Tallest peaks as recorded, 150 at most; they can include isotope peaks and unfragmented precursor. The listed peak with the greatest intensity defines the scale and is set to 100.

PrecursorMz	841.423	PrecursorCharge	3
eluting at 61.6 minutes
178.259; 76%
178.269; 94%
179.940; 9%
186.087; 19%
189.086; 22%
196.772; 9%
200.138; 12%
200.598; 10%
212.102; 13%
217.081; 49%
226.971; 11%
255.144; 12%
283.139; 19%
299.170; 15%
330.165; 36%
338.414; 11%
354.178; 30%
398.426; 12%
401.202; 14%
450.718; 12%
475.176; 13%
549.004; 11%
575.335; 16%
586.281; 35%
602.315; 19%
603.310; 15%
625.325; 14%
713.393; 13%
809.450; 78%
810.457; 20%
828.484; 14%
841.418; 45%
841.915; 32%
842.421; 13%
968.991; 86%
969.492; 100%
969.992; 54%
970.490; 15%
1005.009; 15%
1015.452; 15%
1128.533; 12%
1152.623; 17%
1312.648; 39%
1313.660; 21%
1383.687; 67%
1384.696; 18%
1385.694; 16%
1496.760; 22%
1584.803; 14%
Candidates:
- SEIANAPGGAASLAC[Carbamidomethyl]TELPHDLSLK (confidence 90%)
Theoretical neutral mass: 2521.2483 Da | Intensity explained: 63% | Source protein: Reticulon (RTN4, A0A096N0R3)
Ion assignments: 575.335 (y5); 809.450 (y7); 1152.623 (y10); 1312.648 (y11); 1383.687 (y12); 968.991 (y19^2); 217.081 (b2); 330.165 (b3); 401.202 (b4); 586.281 (b6); 189.086 (a2); 841.418 (p^3); 186.087 (internal-AN); 212.102 (internal-PGG); 283.139 (internal-NAP); 299.170 (internal-IAN); 354.178 (internal-ANAP); 810.457 (y7 isotope); 969.492 (y19^2 isotope); 969.992 (y19^2 2nd isotope); 970.490 (y19^2 3rd isotope); 1313.660 (y11 isotope); 1384.696 (y12 isotope); 1385.694 (y12 2nd isotope)

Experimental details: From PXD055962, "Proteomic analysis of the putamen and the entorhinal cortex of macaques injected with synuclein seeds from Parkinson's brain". Sample conditions: organism: Papio (baboon). For digestion, trypsin was used. The mass spectrometer used was Orbitrap Fusion Lumos, with HCD as the fragmentation method.